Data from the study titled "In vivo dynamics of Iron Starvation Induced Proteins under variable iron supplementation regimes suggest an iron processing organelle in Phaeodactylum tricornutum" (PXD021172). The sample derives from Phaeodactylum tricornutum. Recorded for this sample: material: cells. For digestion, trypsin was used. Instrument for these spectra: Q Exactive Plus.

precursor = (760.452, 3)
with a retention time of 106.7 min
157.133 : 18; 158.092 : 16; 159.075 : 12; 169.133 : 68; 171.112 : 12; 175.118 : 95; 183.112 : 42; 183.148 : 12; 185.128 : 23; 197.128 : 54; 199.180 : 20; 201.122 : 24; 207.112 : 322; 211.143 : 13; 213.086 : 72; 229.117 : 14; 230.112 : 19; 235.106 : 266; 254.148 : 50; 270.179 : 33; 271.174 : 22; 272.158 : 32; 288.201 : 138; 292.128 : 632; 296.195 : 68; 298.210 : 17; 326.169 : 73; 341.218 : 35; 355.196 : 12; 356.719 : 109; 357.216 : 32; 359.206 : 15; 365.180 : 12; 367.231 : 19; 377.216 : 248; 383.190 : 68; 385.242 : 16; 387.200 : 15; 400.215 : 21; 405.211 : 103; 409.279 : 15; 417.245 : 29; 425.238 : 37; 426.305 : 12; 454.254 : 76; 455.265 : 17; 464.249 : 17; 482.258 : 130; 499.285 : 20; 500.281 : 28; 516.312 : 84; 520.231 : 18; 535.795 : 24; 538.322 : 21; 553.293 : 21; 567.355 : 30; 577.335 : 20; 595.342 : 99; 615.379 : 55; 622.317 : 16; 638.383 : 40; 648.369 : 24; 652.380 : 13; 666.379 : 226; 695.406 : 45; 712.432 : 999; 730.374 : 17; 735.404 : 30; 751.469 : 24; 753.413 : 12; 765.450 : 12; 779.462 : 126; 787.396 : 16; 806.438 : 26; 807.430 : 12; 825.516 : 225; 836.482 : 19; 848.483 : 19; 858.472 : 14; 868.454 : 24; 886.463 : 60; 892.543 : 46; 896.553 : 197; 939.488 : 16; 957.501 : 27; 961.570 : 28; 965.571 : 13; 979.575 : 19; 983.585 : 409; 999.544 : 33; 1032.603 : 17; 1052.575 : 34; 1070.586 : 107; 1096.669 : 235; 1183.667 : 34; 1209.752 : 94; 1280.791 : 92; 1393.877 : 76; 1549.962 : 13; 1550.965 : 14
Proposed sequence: VATQVLPRDKLVGVLHQHIR
Estimated probability: 0.35
Other possibilities: (cam)-VLLATLLGRKSIDLLSEPQR (0.15); something else (0.50)
Annotation, assuming the first: y2+ at 288.201, b5-NH3+ at 482.258, b6-NH3+ at 595.342, y1+ at 175.118, b4-NH3+ at 383.190, b3-H2O+ at 254.148, b3+ at 272.158, y2-NH3+ at 271.174, b4+ at 400.215, b5+ at 499.285, y1-NH3+ at 158.092, b12-NH3++ at 652.380, b2+ at 171.112